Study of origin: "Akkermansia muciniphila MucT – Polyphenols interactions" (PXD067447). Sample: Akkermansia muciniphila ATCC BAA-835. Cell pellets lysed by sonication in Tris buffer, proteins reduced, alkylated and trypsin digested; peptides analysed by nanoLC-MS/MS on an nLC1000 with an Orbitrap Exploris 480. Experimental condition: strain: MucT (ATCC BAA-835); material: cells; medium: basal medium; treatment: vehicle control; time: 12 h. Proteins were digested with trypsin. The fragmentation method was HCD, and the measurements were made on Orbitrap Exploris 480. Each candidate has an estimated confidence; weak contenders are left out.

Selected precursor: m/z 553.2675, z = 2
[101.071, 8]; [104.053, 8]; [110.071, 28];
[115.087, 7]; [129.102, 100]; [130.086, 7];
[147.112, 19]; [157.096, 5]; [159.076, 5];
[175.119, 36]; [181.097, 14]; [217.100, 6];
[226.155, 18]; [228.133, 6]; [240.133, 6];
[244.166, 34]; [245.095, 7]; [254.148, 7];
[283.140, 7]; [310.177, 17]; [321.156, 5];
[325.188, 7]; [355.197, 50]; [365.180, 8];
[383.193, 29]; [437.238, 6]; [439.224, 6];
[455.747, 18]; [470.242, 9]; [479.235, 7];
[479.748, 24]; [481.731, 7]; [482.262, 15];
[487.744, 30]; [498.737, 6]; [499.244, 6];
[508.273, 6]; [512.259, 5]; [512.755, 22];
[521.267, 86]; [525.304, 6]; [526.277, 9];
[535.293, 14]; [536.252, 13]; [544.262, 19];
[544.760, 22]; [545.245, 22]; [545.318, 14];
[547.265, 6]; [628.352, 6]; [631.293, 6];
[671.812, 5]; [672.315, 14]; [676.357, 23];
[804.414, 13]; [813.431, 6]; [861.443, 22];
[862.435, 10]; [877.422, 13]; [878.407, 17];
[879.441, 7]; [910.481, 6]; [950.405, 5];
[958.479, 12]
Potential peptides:
#1 M[Oxidation]PGQMGNAKR	very high, 99%
Mods: oxidation on M1 | Calculated mass: 1104.5168 Da | Mass error: +3.3 ppm | Source protein: Large ribosomal subunit protein uL3 (rplC, B2UMU0) | Protein's organism: Akkermansia muciniphila | Measured neutral mass: 1104.520 Da | Stretches of unproven order: G6-K9
Ion assignments:
[101.071, 8] (Imm-Q); [104.053, 8] (Imm-M); [110.071, 28] (unknown);
[115.087, 7] (unknown); [129.102, 100] (unknown); [130.086, 7] (unknown);
[147.112, 19] (unknown); [157.096, 5] (unknown); [159.076, 5] (unknown);
[175.119, 36] (y1); [181.097, 14] (b2-CH4SO); [217.100, 6] (a2);
[226.155, 18] (unknown); [228.133, 6] (unknown); [240.133, 6] (unknown);
[244.166, 34] (unknown); [245.095, 7] (b2); [254.148, 7] (unknown);
[283.140, 7] (int PGQ); [310.177, 17] (unknown); [321.156, 5] (unknown);
[325.188, 7] (unknown); [355.197, 50] (unknown); [365.180, 8] (unknown);
[383.193, 29] (unknown); [437.238, 6] (unknown); [439.224, 6] (unknown);
[455.747, 18] (unknown); [470.242, 9] (unknown); [479.235, 7] (unknown);
[479.748, 24] (y9(2+)); [481.731, 7] (unknown); [482.262, 15] (unknown);
[487.744, 30] (unknown); [498.737, 6] (unknown); [499.244, 6] (unknown);
[508.273, 6] (unknown); [512.259, 5] (unknown); [512.755, 22] (unknown);
[521.267, 86] (precursor-CH4SO(2+)); [525.304, 6] (unknown); [526.277, 9] (unknown);
[535.293, 14] (unknown); [536.252, 13] (unknown); [544.262, 19] (precursor-H2O(2+));
[544.760, 22] (precursor-H2O(2+) iso1); [545.245, 22] (unknown); [545.318, 14] (y5);
[547.265, 6] (unknown); [628.352, 6] (unknown); [631.293, 6] (unknown);
[671.812, 5] (unknown); [672.315, 14] (unknown); [676.357, 23] (y6);
[804.414, 13] (y7); [813.431, 6] (unknown); [861.443, 22] (y8);
[862.435, 10] (unknown); [877.422, 13] (unknown); [878.407, 17] (unknown);
[879.441, 7] (unknown); [910.481, 6] (unknown); [950.405, 5] (unknown);
[958.479, 12] (unknown)